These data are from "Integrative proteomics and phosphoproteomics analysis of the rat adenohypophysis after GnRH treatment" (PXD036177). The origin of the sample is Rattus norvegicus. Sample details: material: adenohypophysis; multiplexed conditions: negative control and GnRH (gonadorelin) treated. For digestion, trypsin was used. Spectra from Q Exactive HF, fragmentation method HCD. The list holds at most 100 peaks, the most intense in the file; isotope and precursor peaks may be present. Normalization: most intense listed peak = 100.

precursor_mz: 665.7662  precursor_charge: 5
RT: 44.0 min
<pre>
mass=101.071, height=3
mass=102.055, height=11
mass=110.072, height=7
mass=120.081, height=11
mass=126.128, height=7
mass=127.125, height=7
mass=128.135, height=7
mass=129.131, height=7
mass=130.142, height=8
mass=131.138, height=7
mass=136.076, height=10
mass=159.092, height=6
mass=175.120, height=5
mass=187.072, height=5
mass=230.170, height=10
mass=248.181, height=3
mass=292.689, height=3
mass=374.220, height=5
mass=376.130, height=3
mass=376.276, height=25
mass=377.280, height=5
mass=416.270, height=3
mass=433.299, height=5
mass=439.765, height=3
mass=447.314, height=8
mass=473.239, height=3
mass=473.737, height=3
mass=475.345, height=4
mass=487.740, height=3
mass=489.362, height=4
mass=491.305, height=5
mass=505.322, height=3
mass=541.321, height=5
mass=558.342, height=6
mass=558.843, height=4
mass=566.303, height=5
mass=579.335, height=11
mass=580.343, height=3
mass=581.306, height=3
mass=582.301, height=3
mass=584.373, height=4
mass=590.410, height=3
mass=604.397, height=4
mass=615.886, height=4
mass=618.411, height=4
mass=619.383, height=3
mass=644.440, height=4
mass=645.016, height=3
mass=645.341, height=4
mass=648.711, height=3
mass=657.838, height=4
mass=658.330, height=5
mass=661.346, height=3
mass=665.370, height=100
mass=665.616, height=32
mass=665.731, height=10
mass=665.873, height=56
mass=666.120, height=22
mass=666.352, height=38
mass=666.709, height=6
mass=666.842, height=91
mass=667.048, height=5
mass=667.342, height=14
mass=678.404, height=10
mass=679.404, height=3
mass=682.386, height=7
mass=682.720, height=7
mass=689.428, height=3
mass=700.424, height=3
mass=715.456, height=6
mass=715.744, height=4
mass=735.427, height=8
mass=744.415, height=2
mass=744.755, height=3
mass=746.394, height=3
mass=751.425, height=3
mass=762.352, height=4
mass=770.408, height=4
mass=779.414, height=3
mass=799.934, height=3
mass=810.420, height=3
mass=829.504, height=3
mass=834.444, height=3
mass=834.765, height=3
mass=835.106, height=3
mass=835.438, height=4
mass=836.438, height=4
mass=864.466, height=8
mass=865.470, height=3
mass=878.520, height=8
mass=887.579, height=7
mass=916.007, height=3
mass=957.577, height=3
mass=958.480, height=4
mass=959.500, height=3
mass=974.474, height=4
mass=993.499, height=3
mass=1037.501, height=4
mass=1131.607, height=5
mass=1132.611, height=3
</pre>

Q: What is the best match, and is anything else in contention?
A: [+229.1629]-SVYVGEETSVTLNDLK[+229.1629]PATDYHAK[+229.1629] 99%

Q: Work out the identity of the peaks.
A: 376.276 = y1 +K[+229.1629] | 447.314 = y2 +A | 584.373 = y3 +H | 292.689 = y3 2+ | 374.220 = y4 2+ +Y | 1131.607 = y8 | 566.303 = y8 2+ | 916.007 = y12 2+ | 648.711 = y13 3+ +L | 682.386 = y14 3+ +T | 744.415 = y16 3+ +SV | 416.270 = b2 +[+229.1629]-SV | 579.335 = b3 +Y | 678.404 = b4 +V | 735.427 = b5 +G | 864.466 = b6 +E | 993.499 = b7 +E | 700.424 = NDLK[+229.1629] internal | 102.055 = immonium E | 110.072 = immonium H | 136.076 = immonium Y | 230.170 = intact tag | 126.128 = reporter | 127.125 = reporter | 128.135 = reporter | 129.131 = reporter | 130.142 = reporter | 131.138 = reporter | 377.280 = y1 13C | 580.343 = b3 13C | 679.404 = b4 13C | 682.720 = y14 3+ 13C | 744.755 = y16 3+ 13C | 865.470 = b6 13C | 1132.611 = y8 13C

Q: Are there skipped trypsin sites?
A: Missed sites: 0.

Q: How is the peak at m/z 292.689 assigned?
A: Peak m/z 292.689 -> y3 2+: the last 3 residues (HAK), charge 2+.

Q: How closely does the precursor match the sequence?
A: Calc. m/z 665.7644, error +2.7 ppm.

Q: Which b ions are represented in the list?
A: b2, b3, b4, b5, b6 and b7.